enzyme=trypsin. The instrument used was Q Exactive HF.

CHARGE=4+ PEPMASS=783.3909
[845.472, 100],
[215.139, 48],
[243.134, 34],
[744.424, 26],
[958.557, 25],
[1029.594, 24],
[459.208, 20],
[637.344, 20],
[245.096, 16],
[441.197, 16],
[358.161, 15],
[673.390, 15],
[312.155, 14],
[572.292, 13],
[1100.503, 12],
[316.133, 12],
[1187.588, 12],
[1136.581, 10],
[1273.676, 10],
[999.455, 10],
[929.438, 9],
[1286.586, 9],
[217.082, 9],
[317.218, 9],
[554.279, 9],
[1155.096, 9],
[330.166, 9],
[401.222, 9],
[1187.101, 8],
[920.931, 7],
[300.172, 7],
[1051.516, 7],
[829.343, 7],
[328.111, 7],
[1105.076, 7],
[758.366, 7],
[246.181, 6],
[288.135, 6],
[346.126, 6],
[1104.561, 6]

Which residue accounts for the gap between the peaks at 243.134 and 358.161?
The residue mass of aspartate (D) is 115.027, which matches the gap of 115.027.

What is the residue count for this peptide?
Peptide length = 28 residues.

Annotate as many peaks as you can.
845.472: y8, 215.139: a2, 243.134: b2, 744.424: y7, 958.557: y9, 1029.594: y10, 459.208: b4, 637.344: y12 2+, 245.096: M(+15.99)P internal, 441.197: b4-H2O, 358.161: b3, 673.390: y6, 572.292: b5, 316.133: PM(+15.99)A internal, 1273.676: y12, 929.438: b16 2+, 217.082: DT internal, 317.218: y3, 554.279: b5-H2O, 1155.096: y22-CH4SO 2+, 330.166: a3, 1187.101: y22 2+, 920.931: b16-NH3 2+, 300.172: LW internal, 1051.516: y19 2+, 328.111: EDT-H2O internal, 758.366: b6, 246.181: y2, 288.135: WT internal, 346.126: EDT internal

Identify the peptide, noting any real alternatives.
1) LEDTLWTGLTDTHVQM(+15.99)PM(+15.99)AITAENLAVK (0.99)

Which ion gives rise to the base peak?
Assignment for m/z 845.472: y8, i.e. the last 8 residues (TAENLAVK), charge 1+.

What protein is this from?
3-ketoacyl-CoA thiolase, mitochondrial (ACAA2, Q3T0R7), residues 144 to 171.

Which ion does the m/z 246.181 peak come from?
The peak at m/z 246.181 is the ion y2, which here means the last 2 residues (VK), charge 1+.